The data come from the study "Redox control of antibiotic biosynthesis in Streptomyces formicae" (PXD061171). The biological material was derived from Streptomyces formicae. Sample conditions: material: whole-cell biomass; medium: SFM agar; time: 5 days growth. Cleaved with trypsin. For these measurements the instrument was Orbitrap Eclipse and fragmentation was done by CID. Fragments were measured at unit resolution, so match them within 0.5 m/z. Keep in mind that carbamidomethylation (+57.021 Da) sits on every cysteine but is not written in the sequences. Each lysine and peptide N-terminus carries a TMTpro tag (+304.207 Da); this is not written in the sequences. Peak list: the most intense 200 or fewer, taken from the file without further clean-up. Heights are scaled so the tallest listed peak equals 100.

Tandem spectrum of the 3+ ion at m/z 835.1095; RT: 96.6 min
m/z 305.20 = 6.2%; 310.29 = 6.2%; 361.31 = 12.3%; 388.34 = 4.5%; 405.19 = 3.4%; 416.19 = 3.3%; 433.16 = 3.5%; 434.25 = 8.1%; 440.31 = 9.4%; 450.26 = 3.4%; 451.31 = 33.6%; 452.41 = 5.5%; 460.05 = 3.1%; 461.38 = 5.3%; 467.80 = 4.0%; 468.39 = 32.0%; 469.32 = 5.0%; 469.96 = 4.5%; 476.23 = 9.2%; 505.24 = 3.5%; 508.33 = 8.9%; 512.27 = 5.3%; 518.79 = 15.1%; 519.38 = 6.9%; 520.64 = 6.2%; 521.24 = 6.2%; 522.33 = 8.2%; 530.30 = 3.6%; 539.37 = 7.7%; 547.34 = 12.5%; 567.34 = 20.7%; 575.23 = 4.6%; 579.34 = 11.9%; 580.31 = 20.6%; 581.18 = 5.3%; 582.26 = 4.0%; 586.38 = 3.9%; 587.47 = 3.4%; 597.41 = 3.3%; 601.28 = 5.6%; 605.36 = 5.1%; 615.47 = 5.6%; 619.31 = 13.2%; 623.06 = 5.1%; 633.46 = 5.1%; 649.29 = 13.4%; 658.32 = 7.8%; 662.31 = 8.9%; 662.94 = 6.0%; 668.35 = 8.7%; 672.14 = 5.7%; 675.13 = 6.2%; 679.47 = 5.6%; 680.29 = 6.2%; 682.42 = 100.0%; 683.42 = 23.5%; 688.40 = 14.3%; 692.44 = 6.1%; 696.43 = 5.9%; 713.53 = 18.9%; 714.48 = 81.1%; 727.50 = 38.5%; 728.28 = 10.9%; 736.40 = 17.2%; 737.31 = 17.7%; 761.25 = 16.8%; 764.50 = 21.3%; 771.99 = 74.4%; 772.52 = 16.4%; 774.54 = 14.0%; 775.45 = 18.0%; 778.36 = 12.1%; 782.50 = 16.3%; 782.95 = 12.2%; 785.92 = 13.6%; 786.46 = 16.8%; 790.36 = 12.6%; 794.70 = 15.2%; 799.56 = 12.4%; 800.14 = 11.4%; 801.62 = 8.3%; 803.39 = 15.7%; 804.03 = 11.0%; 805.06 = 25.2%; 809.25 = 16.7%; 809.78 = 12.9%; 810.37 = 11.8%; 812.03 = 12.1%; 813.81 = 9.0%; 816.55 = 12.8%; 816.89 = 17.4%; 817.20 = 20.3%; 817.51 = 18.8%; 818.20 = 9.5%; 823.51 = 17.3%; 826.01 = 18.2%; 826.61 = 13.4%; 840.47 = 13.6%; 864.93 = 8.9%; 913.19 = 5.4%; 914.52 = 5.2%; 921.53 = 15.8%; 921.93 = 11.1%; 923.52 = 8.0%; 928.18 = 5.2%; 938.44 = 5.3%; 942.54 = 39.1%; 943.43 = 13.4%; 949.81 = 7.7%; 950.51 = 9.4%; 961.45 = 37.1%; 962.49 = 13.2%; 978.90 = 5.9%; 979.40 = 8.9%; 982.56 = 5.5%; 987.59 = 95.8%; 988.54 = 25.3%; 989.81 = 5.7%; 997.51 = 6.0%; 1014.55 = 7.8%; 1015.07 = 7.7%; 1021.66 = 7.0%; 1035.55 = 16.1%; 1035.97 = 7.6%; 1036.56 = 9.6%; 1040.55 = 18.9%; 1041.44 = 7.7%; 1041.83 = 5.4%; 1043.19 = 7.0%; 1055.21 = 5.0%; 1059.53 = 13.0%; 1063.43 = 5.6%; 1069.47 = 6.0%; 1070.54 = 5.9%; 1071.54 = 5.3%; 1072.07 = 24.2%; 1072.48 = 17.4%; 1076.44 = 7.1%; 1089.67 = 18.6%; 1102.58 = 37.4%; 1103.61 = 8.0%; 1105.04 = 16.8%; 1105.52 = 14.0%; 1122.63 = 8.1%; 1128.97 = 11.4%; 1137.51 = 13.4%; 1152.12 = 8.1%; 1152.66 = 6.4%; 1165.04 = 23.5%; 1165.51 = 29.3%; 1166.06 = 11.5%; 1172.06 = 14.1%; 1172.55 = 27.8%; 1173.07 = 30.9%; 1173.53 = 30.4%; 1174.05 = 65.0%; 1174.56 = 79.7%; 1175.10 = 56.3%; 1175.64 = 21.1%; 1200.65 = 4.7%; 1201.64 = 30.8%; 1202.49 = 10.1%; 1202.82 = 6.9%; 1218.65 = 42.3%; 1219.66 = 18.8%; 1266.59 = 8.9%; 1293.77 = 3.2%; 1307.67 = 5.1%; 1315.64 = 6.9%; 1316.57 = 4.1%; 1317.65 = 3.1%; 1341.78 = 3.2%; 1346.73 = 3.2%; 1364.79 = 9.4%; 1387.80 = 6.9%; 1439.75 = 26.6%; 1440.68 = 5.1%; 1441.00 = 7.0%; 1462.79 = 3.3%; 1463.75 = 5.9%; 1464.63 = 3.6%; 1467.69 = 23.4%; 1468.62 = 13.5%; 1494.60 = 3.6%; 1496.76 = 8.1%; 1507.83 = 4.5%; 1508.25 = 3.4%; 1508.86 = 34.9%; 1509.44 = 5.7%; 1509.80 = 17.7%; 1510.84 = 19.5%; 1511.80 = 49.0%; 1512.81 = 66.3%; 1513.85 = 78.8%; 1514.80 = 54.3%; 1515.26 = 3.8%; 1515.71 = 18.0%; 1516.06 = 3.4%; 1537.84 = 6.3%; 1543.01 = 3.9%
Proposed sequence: ELGKPFFDWLGEDADR
Posterior probability: 90%
Next best: none
PTMs: only the fixed ones; Calculated mass: 2502.3040 Da; Mass error: +1.1 ppm; Share of listed intensity explained: 15%; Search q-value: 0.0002; Order taken from the database: G3-K4, A14-D15
Fragment ions:
mz,ion
361.31,y3
434.25,b1
476.23,y4
518.79,b4++
547.34,b2
567.34,b5++
586.38,b3-H2O
605.36,y5
662.31,y6
714.48,b7++
771.99,b8++
775.45,y7
864.93,b9++
921.53,b10++
950.51,y13++ or b11++
961.45,y8
962.49,y8 isotope
1035.55,y15++
1072.07,b13++
1076.44,y9
1165.04,b15++
1467.69,y12
1468.62,y12 isotope
1543.01,b8